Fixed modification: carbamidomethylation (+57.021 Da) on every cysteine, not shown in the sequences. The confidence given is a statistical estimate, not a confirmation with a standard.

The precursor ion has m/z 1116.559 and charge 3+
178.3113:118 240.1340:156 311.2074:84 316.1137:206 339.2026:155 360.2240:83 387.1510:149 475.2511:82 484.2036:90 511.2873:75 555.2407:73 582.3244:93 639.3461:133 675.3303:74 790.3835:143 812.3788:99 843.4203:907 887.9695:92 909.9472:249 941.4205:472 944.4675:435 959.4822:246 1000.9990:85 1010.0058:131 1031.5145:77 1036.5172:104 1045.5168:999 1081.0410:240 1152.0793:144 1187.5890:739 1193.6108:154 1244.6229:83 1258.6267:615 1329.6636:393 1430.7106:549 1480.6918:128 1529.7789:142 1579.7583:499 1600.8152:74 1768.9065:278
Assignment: AEDAPAKEEPKQADVPAAVTAAAATTPAAEDAAAK
Confidence: very strong
PTMs: none
Molecular formula: C142H231N39O54
Calculated monoisotopic mass: 3346.6529 Da
Matched intensity: 94%
Organism: Homo sapiens
Observed mass: 3346.655 Da
Peak annotations: y4 at 360.2240, y5 at 475.2511, y7 at 675.3303, y9 at 843.4203, y10 at 944.4675, y11 at 1045.5168, y13 at 1187.5890, y14 at 1258.6267, y15 at 1329.6636, y16 at 1430.7106, y17 at 1529.7789, y18 at 1600.8152, y20 at 1768.9065, b3 at 316.1137, b4 at 387.1510, b5 at 484.2036, b6 at 555.2407, b8 at 812.3788, b9 at 941.4205, b14 at 1480.6918, b15 at 1579.7583, b15 2+ at 790.3835, b18 2+ at 909.9472, b19 2+ at 959.4822, b20 2+ at 1010.0058, b22 2+ at 1081.0410, b24 2+ at 1152.0793, b20-H2O 2+ at 1000.9990, b21-H2O 2+ at 1036.5172, b26-NH3 2+ at 1244.6229, internal-APA at 240.1340, internal-VPAA at 339.2026, internal-PAAVTA at 511.2873, internal-PKQADV at 639.3461

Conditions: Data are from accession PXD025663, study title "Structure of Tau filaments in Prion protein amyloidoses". The analysed material came from Homo sapiens. Sample conditions: material: frontal cortex; clinical group: Alzheimer disease; extract: sarkosyl-insoluble Tau fraction. Proteolysis was carried out with trypsin. Fragmentation: HCD; instrument: Orbitrap Fusion Lumos.